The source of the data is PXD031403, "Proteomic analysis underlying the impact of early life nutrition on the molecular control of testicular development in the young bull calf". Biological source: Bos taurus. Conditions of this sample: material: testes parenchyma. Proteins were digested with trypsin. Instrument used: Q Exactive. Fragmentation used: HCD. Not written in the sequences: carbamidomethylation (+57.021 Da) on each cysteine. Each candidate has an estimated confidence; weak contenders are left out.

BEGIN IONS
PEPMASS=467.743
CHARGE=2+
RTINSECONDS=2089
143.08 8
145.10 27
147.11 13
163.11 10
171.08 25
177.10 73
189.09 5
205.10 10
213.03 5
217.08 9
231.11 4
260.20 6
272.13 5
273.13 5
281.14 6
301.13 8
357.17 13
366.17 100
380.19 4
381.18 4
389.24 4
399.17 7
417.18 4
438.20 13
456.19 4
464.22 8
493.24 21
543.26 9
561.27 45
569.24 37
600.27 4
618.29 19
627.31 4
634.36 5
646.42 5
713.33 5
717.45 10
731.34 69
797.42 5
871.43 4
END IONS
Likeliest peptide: HYWSTLK, fairly high, 90%
PTMs: none
Molecular formula: C45H63N11O11
Cleavages seen: 4 of 6
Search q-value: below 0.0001
Neutral mass: 933.471 Da
What each peak is:
147.11  y1
260.20  y2
273.13  a2
301.13  b2
634.36  y5
797.42  y6